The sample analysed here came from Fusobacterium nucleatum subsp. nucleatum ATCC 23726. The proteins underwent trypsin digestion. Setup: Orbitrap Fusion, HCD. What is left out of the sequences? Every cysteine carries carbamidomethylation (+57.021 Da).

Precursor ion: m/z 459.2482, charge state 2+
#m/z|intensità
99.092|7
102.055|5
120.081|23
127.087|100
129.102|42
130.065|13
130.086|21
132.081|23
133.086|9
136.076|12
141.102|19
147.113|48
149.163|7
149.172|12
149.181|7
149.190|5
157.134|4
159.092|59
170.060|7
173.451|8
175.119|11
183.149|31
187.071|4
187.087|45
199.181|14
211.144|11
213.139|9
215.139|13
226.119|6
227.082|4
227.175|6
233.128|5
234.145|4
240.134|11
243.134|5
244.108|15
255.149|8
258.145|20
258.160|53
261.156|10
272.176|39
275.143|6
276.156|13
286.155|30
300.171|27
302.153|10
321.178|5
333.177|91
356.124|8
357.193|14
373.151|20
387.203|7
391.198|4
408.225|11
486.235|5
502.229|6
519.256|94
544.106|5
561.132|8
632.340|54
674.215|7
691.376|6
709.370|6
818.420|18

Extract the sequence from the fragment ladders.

The precursor m/z of 459.2482 at charge 2+ translates to a neutral mass of 916.482 Da.

Beginning at water plus a proton (19.018), read the y ions from the C-terminus:
y1 147.113: +128.095 = K
y2 276.156: +129.043 = E
y3 333.177: +57.021 = G
y4 519.256: +186.079 = W
y5 632.340: +113.084 = L/I
y6 818.420: +186.080 = W
End of the y ladder to MH+: 99.07 = V

Peptide match VWIWGEK; calc. mass 916.481 Da. Telling L from I takes more than these masses.

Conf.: confident
Annotated peaks: 147.113 y1, 276.156 y2, 333.177 y3, 519.256 y4, 632.340 y5, 818.420 y6, 286.155 b2, 129.102 y1-H2O, 130.086 y1-NH3, 258.145 y2-H2O, 502.229 y4-NH3, 258.160 a2, 187.071 GE internal, 244.108 WG internal, 272.176 WI-CO internal, 300.171 WI internal, 357.193 IWG internal, 373.151 WGE internal, 486.235 IWGE internal, 102.055 imm. E, 159.092 imm. W